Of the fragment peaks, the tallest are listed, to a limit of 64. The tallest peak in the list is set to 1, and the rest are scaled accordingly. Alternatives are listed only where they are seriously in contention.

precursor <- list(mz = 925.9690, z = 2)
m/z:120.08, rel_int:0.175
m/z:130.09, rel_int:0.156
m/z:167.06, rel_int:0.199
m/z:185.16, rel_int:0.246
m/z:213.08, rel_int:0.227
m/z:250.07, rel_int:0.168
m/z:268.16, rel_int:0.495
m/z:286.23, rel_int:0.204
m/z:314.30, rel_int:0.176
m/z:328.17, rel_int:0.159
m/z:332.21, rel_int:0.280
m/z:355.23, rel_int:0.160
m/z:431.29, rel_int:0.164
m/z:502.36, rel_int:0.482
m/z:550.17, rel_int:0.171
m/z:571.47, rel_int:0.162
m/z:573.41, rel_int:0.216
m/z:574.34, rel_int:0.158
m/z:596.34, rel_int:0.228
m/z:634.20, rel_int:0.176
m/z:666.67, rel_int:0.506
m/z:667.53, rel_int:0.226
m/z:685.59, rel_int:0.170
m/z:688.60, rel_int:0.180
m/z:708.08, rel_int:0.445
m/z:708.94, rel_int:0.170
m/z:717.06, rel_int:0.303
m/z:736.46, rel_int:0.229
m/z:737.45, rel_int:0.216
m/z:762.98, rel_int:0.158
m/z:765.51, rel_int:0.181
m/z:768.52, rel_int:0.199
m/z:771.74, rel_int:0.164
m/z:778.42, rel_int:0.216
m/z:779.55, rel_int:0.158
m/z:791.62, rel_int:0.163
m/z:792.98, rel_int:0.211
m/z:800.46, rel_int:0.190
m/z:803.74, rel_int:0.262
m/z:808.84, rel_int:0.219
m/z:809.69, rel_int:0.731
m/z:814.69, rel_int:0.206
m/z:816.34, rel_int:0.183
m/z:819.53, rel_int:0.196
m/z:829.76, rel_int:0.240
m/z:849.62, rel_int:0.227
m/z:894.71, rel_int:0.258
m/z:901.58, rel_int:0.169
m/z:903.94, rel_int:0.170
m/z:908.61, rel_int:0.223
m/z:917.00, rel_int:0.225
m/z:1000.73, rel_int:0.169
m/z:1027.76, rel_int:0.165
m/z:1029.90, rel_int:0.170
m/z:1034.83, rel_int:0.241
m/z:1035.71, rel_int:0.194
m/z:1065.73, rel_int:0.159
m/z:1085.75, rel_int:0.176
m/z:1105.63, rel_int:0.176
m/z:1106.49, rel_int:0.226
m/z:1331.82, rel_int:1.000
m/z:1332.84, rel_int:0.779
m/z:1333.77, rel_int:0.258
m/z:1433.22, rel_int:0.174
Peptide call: FSPSTPEANALYAAVGQK - high, 99%
Elemental formula: C83H127N21O27
Mass error: +1.3 ppm
Cleavages seen: 8 of 17
Taxon: Toxoplasma gondii
Stretches of unproven order: F1-S4, P6-E7, A8-A10, V15-K18
Marked peaks:
m/z 314.30: b3-H2O or y3-H2O
m/z 332.21: y3 or b3
m/z 431.29: y4
m/z 502.36: y5
m/z 573.41: y6
m/z 666.67: y13^2
m/z 708.08: y14-H2O^2
m/z 717.06: y14^2
m/z 736.46: y7
m/z 849.62: y8
m/z 917.00: parent-H2O^2
m/z 1105.63: y11
m/z 1331.82: y13
m/z 1332.84: y13+i

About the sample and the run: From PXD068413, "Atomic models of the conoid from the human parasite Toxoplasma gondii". Species: Toxoplasma gondii. Protein cleavage by trypsin. Analysis was carried out on Orbitrap Eclipse. Fragments were measured at unit resolution, so match them within 0.5 m/z.